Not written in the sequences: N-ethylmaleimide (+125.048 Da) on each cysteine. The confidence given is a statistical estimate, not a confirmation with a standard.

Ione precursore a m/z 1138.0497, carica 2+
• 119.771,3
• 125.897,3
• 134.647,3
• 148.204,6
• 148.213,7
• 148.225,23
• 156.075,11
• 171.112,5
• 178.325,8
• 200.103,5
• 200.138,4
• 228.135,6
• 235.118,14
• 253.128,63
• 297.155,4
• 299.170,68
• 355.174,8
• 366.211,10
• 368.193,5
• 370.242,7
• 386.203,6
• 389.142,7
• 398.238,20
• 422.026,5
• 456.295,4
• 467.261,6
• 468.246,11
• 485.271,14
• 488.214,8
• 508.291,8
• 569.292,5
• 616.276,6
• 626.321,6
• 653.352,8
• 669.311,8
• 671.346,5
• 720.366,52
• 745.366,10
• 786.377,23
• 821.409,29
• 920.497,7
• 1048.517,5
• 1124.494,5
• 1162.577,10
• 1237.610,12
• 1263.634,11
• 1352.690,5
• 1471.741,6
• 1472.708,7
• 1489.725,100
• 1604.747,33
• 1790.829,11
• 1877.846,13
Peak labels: 156.075 (y1+), 253.128 (y2+), 366.211 (y3+), 508.291 (y5+), 720.366 (y7+), 821.409 (y8+), 1162.577 (y11+), 1263.634 (y12+), 1489.725 (y14+), 745.366 (y14++), 1604.747 (y15+), 1790.829 (y16+), 1877.846 (y17+), 171.112 (b2+), 299.170 (b3+), 398.238 (b4+), 485.271 (b5+), 671.346 (b6+), 786.377 (b7+), 235.118 (y2-H2O+), 1472.708 (y14-NH3+), 467.261 (b5-H2O+), 468.246 (b5-NH3+), 370.242 (a4+), 200.103 (int. AQ), 200.138 (int. QV-CO), 228.135 (int. QV), 386.203 (int. AQVS), 389.142 (int. SWD), 488.214 (int. VSWD)
Best candidate: VAQVSWDPETNQVTPDAALPH
Match confidence: almost certain, 99%
PTMs: none | Elemental formula: C100H151N27O34 | Calculated mass: 2274.0917 Da | Precursor mass error: -3.0 ppm | Intensity explained: 79% | Cleavages seen: 14 of 20 | Peptide ends: one end was not made by the enzyme

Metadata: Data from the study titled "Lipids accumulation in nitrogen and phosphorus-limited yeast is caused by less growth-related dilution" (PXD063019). The study's record names Yarrowia lipolytica and Rhodotorula toruloides. Experimental condition: strain: IFO0880; material: cells; method: label-free data-dependent acquisition, Orbitrap Fusion Lumos. Protease for the digest: trypsin. Ion dissociation was performed by HCD.